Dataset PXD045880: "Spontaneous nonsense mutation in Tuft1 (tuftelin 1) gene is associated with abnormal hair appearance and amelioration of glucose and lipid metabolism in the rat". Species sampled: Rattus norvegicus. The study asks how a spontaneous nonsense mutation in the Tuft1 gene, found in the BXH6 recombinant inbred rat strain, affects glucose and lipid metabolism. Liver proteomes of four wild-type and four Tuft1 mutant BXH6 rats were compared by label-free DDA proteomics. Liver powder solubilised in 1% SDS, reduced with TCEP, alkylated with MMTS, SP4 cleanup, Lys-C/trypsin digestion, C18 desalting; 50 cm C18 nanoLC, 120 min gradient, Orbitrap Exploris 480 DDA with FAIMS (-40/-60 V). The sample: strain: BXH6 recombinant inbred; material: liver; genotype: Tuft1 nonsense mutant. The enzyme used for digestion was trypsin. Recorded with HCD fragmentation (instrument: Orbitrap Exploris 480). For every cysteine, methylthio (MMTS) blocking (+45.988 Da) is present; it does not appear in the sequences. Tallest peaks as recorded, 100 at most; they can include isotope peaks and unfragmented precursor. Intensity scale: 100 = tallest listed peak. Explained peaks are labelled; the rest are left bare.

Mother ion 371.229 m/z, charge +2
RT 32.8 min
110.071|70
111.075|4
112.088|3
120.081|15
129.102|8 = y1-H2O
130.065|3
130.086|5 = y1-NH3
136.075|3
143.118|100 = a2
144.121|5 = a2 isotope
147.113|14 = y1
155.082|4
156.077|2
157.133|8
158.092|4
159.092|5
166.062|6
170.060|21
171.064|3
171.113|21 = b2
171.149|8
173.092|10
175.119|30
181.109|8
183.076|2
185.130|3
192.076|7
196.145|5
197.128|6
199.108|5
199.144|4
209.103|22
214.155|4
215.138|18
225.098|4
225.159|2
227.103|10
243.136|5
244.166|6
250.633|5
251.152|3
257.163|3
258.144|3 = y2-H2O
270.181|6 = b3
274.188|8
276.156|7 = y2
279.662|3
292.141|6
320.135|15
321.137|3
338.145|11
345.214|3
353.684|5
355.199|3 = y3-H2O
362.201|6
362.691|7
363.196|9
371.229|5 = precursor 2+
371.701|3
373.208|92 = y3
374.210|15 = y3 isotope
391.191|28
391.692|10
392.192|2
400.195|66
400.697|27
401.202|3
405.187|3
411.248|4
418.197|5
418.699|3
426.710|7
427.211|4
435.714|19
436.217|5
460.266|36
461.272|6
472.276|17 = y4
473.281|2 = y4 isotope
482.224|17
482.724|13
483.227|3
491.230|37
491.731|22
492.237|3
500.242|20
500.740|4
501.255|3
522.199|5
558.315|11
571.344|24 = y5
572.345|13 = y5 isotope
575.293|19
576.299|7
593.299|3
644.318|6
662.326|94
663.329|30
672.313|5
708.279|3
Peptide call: GIVVPEK (prob. 0.98)
Molecular formula: C34H60N8O10; Explained intensity: 27%; Cleavages seen: 5 of 6; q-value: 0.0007; Taxon: Rattus norvegicus; Neutral mass: 740.443 Da; Order not fixed by the main ion series: G1-I2